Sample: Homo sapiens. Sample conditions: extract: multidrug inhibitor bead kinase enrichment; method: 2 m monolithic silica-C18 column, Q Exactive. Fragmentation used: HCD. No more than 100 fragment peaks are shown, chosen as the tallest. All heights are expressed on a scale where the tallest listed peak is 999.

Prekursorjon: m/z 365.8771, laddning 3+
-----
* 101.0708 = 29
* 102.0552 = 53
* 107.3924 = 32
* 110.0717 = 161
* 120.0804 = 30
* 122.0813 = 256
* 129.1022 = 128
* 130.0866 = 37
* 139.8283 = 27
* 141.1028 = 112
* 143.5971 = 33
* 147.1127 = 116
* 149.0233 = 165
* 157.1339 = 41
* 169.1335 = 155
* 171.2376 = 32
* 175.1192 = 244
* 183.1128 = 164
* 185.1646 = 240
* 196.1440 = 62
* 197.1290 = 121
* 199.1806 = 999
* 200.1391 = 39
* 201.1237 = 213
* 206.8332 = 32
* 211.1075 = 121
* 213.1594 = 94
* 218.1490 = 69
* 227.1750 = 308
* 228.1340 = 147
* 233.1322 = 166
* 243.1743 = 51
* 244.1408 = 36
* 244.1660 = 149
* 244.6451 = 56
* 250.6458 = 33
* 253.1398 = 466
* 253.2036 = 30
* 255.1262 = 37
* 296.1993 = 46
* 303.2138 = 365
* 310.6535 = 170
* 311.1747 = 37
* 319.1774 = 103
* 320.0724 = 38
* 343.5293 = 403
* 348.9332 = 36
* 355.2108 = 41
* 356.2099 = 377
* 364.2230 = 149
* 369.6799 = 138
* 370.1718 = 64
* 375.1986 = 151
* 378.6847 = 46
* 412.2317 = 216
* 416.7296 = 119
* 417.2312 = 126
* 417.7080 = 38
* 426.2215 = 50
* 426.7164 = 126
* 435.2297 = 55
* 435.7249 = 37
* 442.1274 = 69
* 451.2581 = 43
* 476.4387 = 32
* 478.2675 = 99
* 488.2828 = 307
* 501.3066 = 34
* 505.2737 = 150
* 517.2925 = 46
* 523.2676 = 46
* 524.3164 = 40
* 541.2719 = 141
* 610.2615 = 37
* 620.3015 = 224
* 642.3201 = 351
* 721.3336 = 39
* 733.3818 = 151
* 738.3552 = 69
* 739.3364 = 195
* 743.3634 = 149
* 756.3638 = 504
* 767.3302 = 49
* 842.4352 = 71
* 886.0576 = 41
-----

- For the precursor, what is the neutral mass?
  1094.609 Da, from (m/z − 1.00728) × 3.

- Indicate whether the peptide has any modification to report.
  No, nothing to report.

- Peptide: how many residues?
  10 residues.

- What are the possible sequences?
  1. ILLNTEGHAK, probability 99%

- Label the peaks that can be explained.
  - 147.11: y1
- 218.15: y2
- 355.21: y3
- 412.23: y4
- 541.27: y5
- 642.32: y6
- 756.36: y7
- 378.68: y7++
- 435.23: y8++
- 227.18: b2
- 129.10: y1-H2O
- 130.09: y1-NH3
- 200.14: y2-H2O
- 201.12: y2-NH3
- 523.27: y5-H2O
- 738.36: y7-H2O
- 739.34: y7-NH3
- 369.68: y7-H2O++
- 370.17: y7-NH3++
- 426.22: y8-H2O++
- 426.72: y8-NH3++
- 199.18: a2
- 102.06: Imm-E
- 110.07: Imm-H

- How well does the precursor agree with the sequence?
  Since the calculated m/z is 365.8767, the error works out to +1.0 ppm.

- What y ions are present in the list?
  y1, y2, y3, y4, y5, y6, y7 and y8.

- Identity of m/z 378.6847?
  That's y7++ at m/z 378.6847, in other words the last 7 residues (NTEGHAK), charge 2+.